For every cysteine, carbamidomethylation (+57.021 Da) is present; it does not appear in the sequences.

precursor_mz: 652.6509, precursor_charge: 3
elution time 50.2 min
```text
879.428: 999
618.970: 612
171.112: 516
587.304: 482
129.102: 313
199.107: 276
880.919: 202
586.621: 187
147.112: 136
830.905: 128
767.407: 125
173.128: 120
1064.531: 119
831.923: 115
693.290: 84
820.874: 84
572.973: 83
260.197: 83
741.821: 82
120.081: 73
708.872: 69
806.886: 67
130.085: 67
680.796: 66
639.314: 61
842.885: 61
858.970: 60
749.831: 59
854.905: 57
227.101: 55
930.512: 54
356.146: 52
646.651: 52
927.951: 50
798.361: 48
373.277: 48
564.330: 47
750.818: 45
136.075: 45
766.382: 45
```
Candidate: TPPEDCEGPFRPAEILK (99%)
Molecular formula: C86H134N22O28S | Precursor error: -7.7 ppm | Backbone bonds with an ion: 9 of 16 | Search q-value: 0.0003 | From protein: Nuclear pore complex protein Nup153 (NUP153, P49790) | Residues: 588-604 | Taxon: Homo sapiens | Order not fixed by the main ion series: C6-E7, G8-E14
Interpreted peaks: imm(F) at 120.081; y1-H2O at 129.102; y1-NH3 at 130.085; y1 at 147.112; a2 at 171.112; b2 at 199.107; int(PE) at 227.101; y2 at 260.197; y3 at 373.277; y10²⁺ at 564.330; y15³⁺ at 586.621; y16³⁺ at 618.970; precursor-H2O³⁺ at 646.651; y12²⁺ at 708.872; y13²⁺ at 766.382; y14²⁺ at 830.905; y15²⁺ at 879.428; y16²⁺ at 927.951

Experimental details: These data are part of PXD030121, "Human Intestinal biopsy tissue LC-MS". Material from Homo sapiens was analysed. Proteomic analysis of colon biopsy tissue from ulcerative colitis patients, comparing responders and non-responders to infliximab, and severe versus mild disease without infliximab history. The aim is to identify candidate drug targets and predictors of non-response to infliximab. Conditions of this sample: material: colon biopsy tissue; clinical group: severe ulcerative colitis; treatment: none (no infliximab history). Digested with trypsin. These are HCD spectra acquired on Orbitrap Exploris 480.